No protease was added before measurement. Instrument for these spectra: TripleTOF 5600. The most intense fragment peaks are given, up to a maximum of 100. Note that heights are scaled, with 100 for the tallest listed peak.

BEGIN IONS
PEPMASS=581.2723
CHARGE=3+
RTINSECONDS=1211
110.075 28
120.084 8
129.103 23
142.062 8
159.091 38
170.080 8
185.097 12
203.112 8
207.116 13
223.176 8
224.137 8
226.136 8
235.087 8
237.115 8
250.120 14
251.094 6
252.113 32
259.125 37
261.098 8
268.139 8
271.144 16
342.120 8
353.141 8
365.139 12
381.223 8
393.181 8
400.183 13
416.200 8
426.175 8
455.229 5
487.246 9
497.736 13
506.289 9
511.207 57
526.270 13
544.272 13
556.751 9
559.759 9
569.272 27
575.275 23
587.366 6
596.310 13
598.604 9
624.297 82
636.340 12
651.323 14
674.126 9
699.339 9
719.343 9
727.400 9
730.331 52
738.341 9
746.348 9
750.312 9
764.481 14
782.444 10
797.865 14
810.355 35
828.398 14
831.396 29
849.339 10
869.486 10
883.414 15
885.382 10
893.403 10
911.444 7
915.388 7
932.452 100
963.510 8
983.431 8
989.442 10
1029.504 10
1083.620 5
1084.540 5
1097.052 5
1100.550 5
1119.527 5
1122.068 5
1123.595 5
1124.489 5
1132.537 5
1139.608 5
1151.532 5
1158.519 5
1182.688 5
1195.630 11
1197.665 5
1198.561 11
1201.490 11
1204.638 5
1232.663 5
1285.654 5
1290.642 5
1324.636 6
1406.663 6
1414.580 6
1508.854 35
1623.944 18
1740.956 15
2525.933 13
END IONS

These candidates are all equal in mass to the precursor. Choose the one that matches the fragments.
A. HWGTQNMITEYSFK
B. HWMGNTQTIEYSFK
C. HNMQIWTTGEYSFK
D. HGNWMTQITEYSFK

The answer is C. Series b and y, matched ions: 4 for A, 3 for B, 13 for C and 4 for D.

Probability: 99%
Annotation: 110.075 is a1, 120.084 is imm F, 129.103 is y1-18, 159.091 is imm W, 235.087 is b2-17, 252.113 is b2, 365.139 is b3-18, 381.223 is y3, 416.200 is y7^2, 497.736 is b8-18^2, 511.207 is b4, 526.270 is y4-18, 544.272 is y4, 559.759 is y9^2, 575.275 is p-18^3, 596.310 is a5, 624.297 is b5, 730.331 is y6, 810.355 is b6, 831.396 is y7, 893.403 is b7-18, 911.444 is b7, 915.388 is y8-17, 932.452 is y8, 1100.550 is y9-18, 1198.561 is b10